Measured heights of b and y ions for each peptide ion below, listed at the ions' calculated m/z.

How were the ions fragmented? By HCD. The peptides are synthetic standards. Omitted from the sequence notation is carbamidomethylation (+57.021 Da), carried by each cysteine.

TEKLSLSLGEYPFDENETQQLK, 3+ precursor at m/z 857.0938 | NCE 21
147.11 6 y1
231.10 3 b2
260.20 5 y2
359.19 2 b3
388.26 4 y3
436.76 1 b8 2+
465.27 3 b9 2+
472.28 2 b4
516.31 4 y4
529.79 18 b10 2+
552.76 1 y9 2+
559.31 2 b5
611.32 11 b11 2+
617.36 8 y5
659.85 2 b12 2+
672.39 6 b6
674.82 100 y11 2+
733.38 2 b13 2+
746.40 6 y6
756.35 24 y12 2+
759.42 3 b7
790.90 5 b14 2+
849.39 7 y14 2+
855.42 3 b15 2+
860.45 10 y7
872.51 8 b8
905.93 2 y15 2+
929.53 4 b9
949.44 4 y16 2+
976.96 3 b17 2+
989.49 6 y8
1005.99 2 y17 2+
1058.57 21 b10
1104.52 11 y9
1212.08 2 b21 2+
1221.64 27 b11
1251.59 6 y10
1348.64 37 y11
1511.70 2 y12

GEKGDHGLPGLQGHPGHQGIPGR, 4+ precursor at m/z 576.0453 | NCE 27
187.07 4 b2
329.19 10 y3
341.15 18 b7 2+
382.71 5 y7 2+
397.69 32 b8 2+
446.22 5 b9 2+
459.75 17 y9 2+
474.73 5 b10 2+
503.27 100 y15 3+
513.26 4 b16 3+
531.27 4 b11 2+
556.79 8 y11 2+
595.30 4 b12 2+
620.63 4 b19 3+
620.82 8 y12 2+
658.33 6 b20 3+
663.01 6 y20 3+
677.36 5 y13 2+
681.30 9 b7
692.34 8 b14 2+
705.70 5 y21 3+
705.87 12 y14 2+
754.40 81 y15 2+
794.38 31 b8
837.91 5 b17 2+
918.49 7 y9

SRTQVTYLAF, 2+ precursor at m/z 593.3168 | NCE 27
166.09 77 y1
237.12 56 y2
337.19 6 b6 2+
350.21 3 y3
418.72 24 b7 2+
473.25 3 b4
475.26 18 b8 2+
510.78 6 b9 2+
513.27 2 y4
572.32 16 b5
673.36 23 b6
836.43 98 b7
949.51 100 b8
1020.55 64 b9

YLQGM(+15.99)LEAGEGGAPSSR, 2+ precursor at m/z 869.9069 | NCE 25
175.12 5 y1
262.15 5 y2
277.15 13 b2
349.18 3 y3
405.21 26 b3
446.24 100 y4
462.23 6 b4
517.27 14 y5
574.29 11 y6
609.27 16 b5
631.32 43 y7
639.29 1 y13 2+
667.80 3 y14 2+
722.35 18 b6
731.83 87 y15 2+
760.36 13 y8
788.38 13 y16 2+
817.38 60 y9
851.40 24 b7
888.42 68 y10
922.43 19 b8
979.46 5 b9
1017.46 50 y11
1108.50 15 b10
1130.54 31 y12
1165.52 5 b11
1222.54 4 b12
1277.58 9 y13
1293.58 28 b13
1334.60 43 y14
1462.66 7 y15
1477.66 1 b15
1564.69 1 b16

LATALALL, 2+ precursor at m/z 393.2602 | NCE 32
132.10 100 y1
185.13 84 b2
357.21 47 b4
470.30 45 b5
541.33 99 b6
601.39 56 y6
654.42 31 b7
672.43 60 y7

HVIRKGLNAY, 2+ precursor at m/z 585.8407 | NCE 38
182.08 34 y1
237.13 68 b2
253.12 12 y2
402.76 6 b7 2+
459.79 28 b8 2+
495.30 21 b9 2+
634.41 5 b5
691.44 9 b6
804.52 5 b7
821.46 11 y7
918.56 13 b8
934.55 100 y8
1033.62 62 y9